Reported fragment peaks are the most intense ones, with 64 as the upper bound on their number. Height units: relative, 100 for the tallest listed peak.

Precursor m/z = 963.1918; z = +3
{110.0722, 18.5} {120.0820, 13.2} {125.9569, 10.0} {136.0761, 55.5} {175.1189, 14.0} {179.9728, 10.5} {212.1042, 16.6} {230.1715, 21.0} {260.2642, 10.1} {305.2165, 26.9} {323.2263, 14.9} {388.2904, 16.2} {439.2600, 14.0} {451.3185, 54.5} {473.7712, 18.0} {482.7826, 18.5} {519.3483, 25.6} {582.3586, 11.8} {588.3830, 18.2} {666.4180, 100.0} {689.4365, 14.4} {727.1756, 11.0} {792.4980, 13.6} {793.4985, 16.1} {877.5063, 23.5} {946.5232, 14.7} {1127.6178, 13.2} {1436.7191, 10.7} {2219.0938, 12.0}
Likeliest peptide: [+304.2071]-TLFPNSYLLVGVC[+57.0215]SDDLTHK[+304.2071] [fairly high, 90%]
Modifications: a TMTpro tag on the N-terminus, carbamidomethylation on C13 and a TMTpro tag on K20 | Precursor error: +3.1 ppm | Cleavages seen: 7 of 19 | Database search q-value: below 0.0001 | Protein match: Choline-phosphate cytidylyltransferase B (Pcyt1b, Q811Q9) | Protein's organism: Mus musculus | Observed mass: 2886.554 Da | Order taken from the database: T1-L2, P4-N5, S6-Y7, L8-L17
Fragment assignments:
451.3185 y1
588.3830 y2
689.4365 y3
519.3483 b2
666.4180 b3
877.5063 b5
1127.6178 b7
946.5232 b6-H2O
212.1042 internal PN
110.0722 imm. H
120.0820 imm. F
136.0761 imm. Y
305.2165 tag ion

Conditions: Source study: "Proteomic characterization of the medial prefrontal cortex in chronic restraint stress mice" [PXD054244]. The sample material stems from Mus musculus. Recorded for this sample: material: medial prefrontal cortex. The proteins underwent trypsin digestion. The spectra were recorded on Orbitrap Fusion Lumos.